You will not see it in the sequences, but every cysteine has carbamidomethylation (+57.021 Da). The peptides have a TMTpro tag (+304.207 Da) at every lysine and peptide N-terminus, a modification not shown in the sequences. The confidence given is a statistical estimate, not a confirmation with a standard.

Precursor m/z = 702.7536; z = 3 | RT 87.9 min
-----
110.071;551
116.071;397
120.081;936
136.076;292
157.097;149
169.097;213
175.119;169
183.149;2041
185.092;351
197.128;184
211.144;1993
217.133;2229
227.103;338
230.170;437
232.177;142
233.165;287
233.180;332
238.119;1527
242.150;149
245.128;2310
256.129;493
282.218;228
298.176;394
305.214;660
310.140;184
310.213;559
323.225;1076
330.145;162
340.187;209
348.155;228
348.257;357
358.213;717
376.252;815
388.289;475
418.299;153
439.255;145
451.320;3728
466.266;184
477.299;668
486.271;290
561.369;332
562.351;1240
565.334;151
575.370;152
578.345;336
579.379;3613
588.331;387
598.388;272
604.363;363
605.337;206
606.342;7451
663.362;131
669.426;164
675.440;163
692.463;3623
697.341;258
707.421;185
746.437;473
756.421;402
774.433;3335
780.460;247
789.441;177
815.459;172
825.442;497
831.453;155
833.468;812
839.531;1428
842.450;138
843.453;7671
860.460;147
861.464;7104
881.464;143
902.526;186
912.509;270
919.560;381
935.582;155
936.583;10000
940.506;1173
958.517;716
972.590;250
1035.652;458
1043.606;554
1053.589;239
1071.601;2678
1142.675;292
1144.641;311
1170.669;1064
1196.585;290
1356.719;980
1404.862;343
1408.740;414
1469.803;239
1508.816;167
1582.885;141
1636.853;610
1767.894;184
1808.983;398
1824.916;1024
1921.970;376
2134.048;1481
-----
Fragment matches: {"y1 +K": 451.32, "y2 +Q": 579.38, "y3 +L": 692.46, "y4 +F": 839.53, "y5 +P": 936.58, "y6 +V": 1035.65, "b1 +A": 376.25, "b2 +T": 477.30, "b3 +E": 606.34, "b5 +PA": 774.43, "b6 +S": 861.46, "b7 +P": 958.52, "b8 +L": 1071.60, "b9 +V": 1170.67, "y2-H2O": 561.37, "y2-NH3": 562.35, "y3-NH3": 675.44, "y5-NH3": 919.56, "b3-H2O": 588.33, "b5-H2O": 756.42, "b6-H2O": 843.45, "b7-H2O": 940.51, "b8-H2O": 1053.59, "a1": 348.26, "a3": 578.35, "a5": 746.44, "a6": 833.47, "a8": 1043.61, "a9": 1142.68, "int SP-CO": 157.10, "int PA": 169.10, "int PL-CO": 183.15, "int SP": 185.09, "int VP": 197.13, "int PL": 211.14, "int PF-CO": 217.13, "int EP": 227.10, "int PAS-H2O": 238.12, "int LQ": 242.15, "int PF": 245.13, "int PAS": 256.13, "int SPL": 298.18, "int PLV": 310.21, "int PFL": 358.21, "int PASPL": 466.27, "int PFLQ": 486.27, "int PASPLV": 565.33, "imm. F": 120.08, "whole tag": 305.21}
Best hit: ATEPASPLVPFLQK
Probability correct: 0.99
PTMs: only the fixed ones
Source protein: Sorting nexin 14 (Snx14, A0A8I6AT69)
Protein positions: 335-348
Protein's organism: Rattus norvegicus
Neutral mass: 2105.239 Da

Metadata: The biological source of the sample is Rattus norvegicus. Proteolysis: trypsin. Instrument for these spectra: Q Exactive HF.